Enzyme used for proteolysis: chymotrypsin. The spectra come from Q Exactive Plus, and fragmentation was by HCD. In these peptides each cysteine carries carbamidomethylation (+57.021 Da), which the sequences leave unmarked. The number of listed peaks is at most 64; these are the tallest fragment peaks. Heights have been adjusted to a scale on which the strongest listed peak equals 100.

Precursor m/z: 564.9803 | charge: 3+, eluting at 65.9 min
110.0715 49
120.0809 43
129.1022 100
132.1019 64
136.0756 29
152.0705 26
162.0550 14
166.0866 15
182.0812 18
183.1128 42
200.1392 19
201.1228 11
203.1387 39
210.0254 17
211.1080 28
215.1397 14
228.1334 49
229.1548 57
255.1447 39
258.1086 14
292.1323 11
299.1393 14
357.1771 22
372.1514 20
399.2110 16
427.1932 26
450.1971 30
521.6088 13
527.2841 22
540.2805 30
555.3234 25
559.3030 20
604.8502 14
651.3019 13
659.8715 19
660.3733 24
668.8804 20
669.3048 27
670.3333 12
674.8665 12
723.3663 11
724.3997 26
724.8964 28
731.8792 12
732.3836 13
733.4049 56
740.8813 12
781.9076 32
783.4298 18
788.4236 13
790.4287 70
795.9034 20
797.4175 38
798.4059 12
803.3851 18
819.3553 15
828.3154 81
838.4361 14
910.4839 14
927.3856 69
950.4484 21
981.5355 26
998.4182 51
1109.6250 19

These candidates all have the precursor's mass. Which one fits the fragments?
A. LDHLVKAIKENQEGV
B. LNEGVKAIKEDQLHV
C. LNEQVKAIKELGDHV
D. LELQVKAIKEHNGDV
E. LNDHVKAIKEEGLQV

The peptide is LNEQVKAIKELGDHV (C). Matched b and y ions stand at 3 for A, 8 for B, 17 for C, 2 for D and 5 for E.

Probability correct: 99%
Fragment assignments: H immonium at 110.0715, a2 at 200.1392, b2-17 at 211.1080, b2 at 228.1334, y2 at 255.1447, int EQ at 258.1086, b3 at 357.1771, int NEQ at 372.1514, y7^2 at 399.2110, y4 at 427.1932, y14^3 at 527.2841, y5 at 540.2805, y10^2 at 555.3234, precursor-17^3 at 559.3030, y11^2 at 604.8502, y6-18 at 651.3019, y12-18^2 at 659.8715, y12-17^2 at 660.3733, y12^2 at 668.8804, y13-18^2 at 724.3997, y13-17^2 at 724.8964, y13^2 at 733.4049, y14-17^2 at 781.9076, b7 at 783.4298, b14^2 at 788.4236, y14^2 at 790.4287, y7 at 797.4175, y8 at 910.4839, y9 at 981.5355, y10 at 1109.6250